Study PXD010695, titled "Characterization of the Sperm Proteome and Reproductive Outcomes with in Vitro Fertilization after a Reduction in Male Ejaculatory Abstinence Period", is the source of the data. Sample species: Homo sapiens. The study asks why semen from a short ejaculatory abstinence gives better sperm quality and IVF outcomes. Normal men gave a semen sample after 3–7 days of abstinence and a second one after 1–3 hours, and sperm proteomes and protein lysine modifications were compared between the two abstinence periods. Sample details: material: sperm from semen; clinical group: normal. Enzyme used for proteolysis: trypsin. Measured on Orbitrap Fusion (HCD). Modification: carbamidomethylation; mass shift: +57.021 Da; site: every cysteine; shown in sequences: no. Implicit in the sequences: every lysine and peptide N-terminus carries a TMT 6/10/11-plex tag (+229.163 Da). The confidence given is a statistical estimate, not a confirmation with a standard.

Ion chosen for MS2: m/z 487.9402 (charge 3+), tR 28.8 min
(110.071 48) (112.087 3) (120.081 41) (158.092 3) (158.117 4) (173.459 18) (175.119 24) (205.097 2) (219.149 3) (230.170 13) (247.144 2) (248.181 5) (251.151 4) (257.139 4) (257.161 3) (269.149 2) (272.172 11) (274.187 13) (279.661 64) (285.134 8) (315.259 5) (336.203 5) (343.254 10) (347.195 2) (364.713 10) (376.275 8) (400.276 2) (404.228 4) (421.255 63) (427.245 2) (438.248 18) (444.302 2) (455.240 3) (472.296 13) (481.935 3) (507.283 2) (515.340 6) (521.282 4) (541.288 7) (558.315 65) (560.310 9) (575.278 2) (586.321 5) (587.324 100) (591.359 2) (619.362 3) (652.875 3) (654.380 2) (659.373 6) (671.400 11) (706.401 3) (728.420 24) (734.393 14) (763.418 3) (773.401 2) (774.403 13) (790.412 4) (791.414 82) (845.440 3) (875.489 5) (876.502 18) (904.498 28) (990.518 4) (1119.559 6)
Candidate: IEDFGLHFVR
Est. probability: 99%
Modifications: only the fixed ones
Mass error: +0.6 ppm
Matched intensity: 87%
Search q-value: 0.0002
Source protein: Inositol polyphosphate 5-phosphatase K (INPP5K, Q9BT40)
Order taken from the database: none
Identified fragments:
(110.071 48) [immonium H] (112.087 3) [immonium R-NH3] (120.081 41) [immonium F] (158.092 3) [y1-NH3] (158.117 4) [none] (173.459 18) [none] (175.119 24) [y1] (205.097 2) [internal FG] (219.149 3) [internal FV-CO] (230.170 13) [cleaved tag] (247.144 2) [internal FV] (248.181 5) [none] (251.151 4) [internal LH] (257.139 4) [internal HF-CO] (257.161 3) [y2-NH3] (269.149 2) [none] (272.172 11) [none] (274.187 13) [y2] (279.661 64) [y4 2+] (285.134 8) [internal HF] (315.259 5) [a1] (336.203 5) [y5 2+] (343.254 10) [b1] (347.195 2) [none] (364.713 10) [y6 2+] (376.275 8) [none] (400.276 2) [none] (404.228 4) [y3-NH3] (421.255 63) [y3] (427.245 2) [none] (438.248 18) [y7 2+] (444.302 2) [a2] (455.240 3) [internal FGLH] (472.296 13) [b2] (481.935 3) [prec-H2O 3+] (507.283 2) [none] (515.340 6) [none] (521.282 4) [b7 2+] (541.288 7) [y4-NH3] (558.315 65) [y4] (560.310 9) [none] (575.278 2) [none] (586.321 5) [none] (587.324 100) [b3] (591.359 2) [none] (619.362 3) [none] (652.875 3) [none] (654.380 2) [none] (659.373 6) [none] (671.400 11) [y5] (706.401 3) [a4] (728.420 24) [y6] (734.393 14) [b4] (763.418 3) [a5] (773.401 2) [b5-H2O] (774.403 13) [none] (790.412 4) [none] (791.414 82) [b5] (845.440 3) [none] (875.489 5) [y7] (876.502 18) [a6] (904.498 28) [b6] (990.518 4) [y8] (1119.559 6) [y9]